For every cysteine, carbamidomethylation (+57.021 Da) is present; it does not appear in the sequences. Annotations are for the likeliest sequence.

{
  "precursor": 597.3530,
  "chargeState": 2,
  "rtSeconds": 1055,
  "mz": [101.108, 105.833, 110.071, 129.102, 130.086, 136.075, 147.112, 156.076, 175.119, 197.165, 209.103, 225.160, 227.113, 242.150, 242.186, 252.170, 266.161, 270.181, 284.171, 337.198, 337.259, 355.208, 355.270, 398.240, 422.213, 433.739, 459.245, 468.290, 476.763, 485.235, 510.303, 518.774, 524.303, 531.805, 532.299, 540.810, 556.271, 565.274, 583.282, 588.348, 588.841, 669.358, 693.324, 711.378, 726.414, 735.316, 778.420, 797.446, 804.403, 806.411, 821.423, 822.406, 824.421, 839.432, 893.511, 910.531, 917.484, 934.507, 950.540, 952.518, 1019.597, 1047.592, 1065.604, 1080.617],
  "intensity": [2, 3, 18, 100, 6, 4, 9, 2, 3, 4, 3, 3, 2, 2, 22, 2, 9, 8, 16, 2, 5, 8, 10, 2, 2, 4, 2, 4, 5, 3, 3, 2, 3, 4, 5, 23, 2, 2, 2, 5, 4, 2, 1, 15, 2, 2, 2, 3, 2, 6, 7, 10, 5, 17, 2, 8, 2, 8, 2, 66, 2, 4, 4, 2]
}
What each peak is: 101.108 [Imm-K] | 110.071 [Imm-H] | 129.102 [y1-H2O] | 130.086 [y1-NH3] | 147.112 [y1] | 209.103 [internal-AH] | 225.160 [b2-NH3] | 242.150 [internal-LQ] | 242.186 [b2] | 266.161 [y2-H2O] | 284.171 [y2] | 337.198 [y3-H2O] | 337.259 [b3-H2O] | 355.208 [y3] | 355.270 [b3] | 468.290 [y4] | 476.763 [y8++] | 485.235 [internal-LQNE] | 524.303 [b9++] | 531.805 [y9-H2O++] | 532.299 [y9-NH3++] | 540.810 [y9++] | 588.348 [p-H2O++] | 588.841 [p-NH3++] | 711.378 [y6] | 726.414 [b6] | 821.423 [y7-H2O] | 822.406 [y7-NH3] | 839.432 [y7] | 893.511 [b8-NH3] | 910.531 [b8] | 934.507 [y8-H2O] | 952.518 [y8] | 1019.597 [a9] | 1047.592 [b9] | 1080.617 [y9]
Top candidate: LKLQNELAHK
Chance of being right: 99%
Error: -1.1 ppm
Matched intensity: 84%
Bond coverage: 8 of 9
Protein: Uveal autoantigen with coiled-coil domains and ankyrin repeats (UACA, Q9BZF9)
Protein positions: 461-470
Measured neutral mass: 1192.691 Da

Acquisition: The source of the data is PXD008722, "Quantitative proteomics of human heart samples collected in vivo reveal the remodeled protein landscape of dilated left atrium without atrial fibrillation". The sample was sourced from Homo sapiens. Sample conditions: material: right atrium biopsy; clinical group: mitral valve regurgitation; fraction: 12. Digestion enzyme: trypsin. MS instrument: Q Exactive | fragmentation: HCD.